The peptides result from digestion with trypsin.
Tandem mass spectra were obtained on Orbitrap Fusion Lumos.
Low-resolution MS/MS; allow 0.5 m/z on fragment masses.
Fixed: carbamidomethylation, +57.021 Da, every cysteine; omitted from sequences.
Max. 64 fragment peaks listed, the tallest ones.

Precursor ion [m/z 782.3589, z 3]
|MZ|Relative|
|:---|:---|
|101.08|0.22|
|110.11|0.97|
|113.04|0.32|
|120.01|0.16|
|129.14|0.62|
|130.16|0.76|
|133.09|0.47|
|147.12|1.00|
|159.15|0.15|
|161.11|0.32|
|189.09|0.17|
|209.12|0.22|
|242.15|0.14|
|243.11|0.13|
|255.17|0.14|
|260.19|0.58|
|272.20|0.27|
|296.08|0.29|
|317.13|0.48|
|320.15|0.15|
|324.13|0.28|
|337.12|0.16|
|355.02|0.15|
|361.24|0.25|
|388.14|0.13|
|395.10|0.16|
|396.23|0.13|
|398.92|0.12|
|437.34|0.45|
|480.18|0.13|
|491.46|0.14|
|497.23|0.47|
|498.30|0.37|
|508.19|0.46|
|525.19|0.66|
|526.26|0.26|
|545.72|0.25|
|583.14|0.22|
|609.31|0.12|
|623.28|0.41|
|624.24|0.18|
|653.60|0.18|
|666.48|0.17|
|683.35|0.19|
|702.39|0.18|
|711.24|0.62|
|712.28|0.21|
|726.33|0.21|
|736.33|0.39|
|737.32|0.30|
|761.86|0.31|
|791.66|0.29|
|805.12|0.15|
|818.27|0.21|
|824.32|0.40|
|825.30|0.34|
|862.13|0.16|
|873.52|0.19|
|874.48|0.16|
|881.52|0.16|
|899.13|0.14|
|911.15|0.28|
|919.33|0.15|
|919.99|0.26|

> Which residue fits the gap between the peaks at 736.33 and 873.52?
The difference is 137.19, which corresponds to histidine (H), residue mass 137.06.

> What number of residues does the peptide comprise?
It contains 20 residues.

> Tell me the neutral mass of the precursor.
A neutral mass of 2344.055 Da follows from (m/z − 1.00728) × 3.

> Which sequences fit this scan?
  GMQAHWIGDCVGCHLDFTLK (99%)

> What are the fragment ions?
110.11 immonium H | 120.01 immonium F | 129.14 y1-H2O | 147.12 y1 | 161.11 a2 | 189.09 b2 | 242.15 y2-H2O | 260.19 y2 | 317.13 b3 | 361.24 y3 | 388.14 b4 | 437.34 y7++ | 508.19 y4 | 525.19 b5 | 526.26 b5 M+1 | 545.72 y9++ or y14+++ | 623.28 y5 | 624.24 y5 M+1 | 653.60 y16+++ | 711.24 b6 | 712.28 b6 M+1 | 736.33 y6 | 824.32 b7 | 862.13 b15++ | 873.52 y7 | 911.15 y15++ | 919.33 b16++

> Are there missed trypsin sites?
Missed cleavages: none.

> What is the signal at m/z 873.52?
m/z 873.52, ion y7, the last 7 residues (HLDFTLK), charge 1+.

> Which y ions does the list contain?
y1, y2, y3, y4, y5, y6, y7, y15 and y16.